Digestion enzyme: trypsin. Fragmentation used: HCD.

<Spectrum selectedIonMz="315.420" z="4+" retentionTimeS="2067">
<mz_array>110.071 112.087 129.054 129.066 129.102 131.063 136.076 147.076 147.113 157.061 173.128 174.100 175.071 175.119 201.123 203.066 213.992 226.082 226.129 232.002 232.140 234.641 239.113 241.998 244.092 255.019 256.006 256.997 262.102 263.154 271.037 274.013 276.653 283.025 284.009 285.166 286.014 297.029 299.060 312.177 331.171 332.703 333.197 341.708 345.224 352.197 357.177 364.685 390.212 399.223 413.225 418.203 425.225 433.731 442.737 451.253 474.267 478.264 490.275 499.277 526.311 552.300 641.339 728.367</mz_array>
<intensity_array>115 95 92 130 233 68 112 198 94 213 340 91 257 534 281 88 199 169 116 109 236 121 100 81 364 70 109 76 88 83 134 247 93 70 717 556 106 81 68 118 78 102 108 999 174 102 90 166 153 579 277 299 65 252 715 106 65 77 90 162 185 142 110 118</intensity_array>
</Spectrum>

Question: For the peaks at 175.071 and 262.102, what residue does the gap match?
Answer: A residue mass of 87.032, that of serine (S), matches the observed gap of 87.031.

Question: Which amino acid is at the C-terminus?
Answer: That is arginine (R).

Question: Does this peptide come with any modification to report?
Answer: No, there is none to report.

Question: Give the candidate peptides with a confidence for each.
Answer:
- SSSLSDLTHRR | probable

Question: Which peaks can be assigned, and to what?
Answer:
110.071: imm(H)
112.087: imm(R-NH3)
147.076: a2
157.061: b2-H2O
173.128: internal-SL-CO
175.071: b2
175.119: y1
201.123: internal-SL
203.066: internal-SD
226.129: y3-NH3^2
234.641: y3^2
239.113: internal-TH
244.092: b3-H2O
262.102: b3
276.653: y4-NH3^2
285.166: y4^2
332.703: y5-H2O^2
333.197: y5-NH3^2
341.708: y5^2
352.197: internal-LTH
357.177: b4-H2O
390.212: y6-H2O^2
399.223: y6^2
433.731: y7-H2O^2
442.737: y7^2
451.253: y3-NH3
490.275: y8-H2O^2
499.277: y8^2
552.300: y4-NH3